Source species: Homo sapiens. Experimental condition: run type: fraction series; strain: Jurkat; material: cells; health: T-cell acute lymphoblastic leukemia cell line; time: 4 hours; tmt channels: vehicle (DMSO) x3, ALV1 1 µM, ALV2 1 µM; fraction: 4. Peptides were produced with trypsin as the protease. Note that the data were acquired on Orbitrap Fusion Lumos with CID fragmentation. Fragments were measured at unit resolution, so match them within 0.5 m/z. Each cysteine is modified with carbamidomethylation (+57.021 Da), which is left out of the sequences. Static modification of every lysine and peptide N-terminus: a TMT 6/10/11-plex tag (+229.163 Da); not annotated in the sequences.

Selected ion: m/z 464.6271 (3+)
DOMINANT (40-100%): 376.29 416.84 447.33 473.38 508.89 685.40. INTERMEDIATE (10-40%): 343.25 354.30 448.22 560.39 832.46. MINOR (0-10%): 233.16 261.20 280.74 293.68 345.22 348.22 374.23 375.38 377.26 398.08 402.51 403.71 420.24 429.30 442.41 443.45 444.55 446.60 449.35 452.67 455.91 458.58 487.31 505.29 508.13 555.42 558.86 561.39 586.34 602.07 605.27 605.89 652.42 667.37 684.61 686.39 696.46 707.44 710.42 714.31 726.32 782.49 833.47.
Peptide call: QEVVFLAK, probability 0.99
PTMs: only the fixed ones; Calculated mass: 1390.8590 Da; Mass error: +0.4 ppm; Share of listed intensity explained: 88%; Species: Homo sapiens; Measured neutral mass: 1390.859 Da; Order not shown by the fragments: Q1-V3
Peak labels: 280.74 is y_3^2+, 343.25 is b_4^2+, 354.30 is y_4^2+, 376.29 is y_1, 377.26 is y_1 iso1, 416.84 is b_5^2+, 429.30 is y_2-H2O, 447.33 is y_2, 448.22 is y_2 iso1, 473.38 is b_6^2+, 508.89 is b_7^2+, 560.39 is y_3, 561.39 is y_3 iso1, 586.34 is b_3, 685.40 is b_4, 686.39 is b_4 iso1, 707.44 is y_4, 832.46 is b_5, 833.47 is b_5 iso1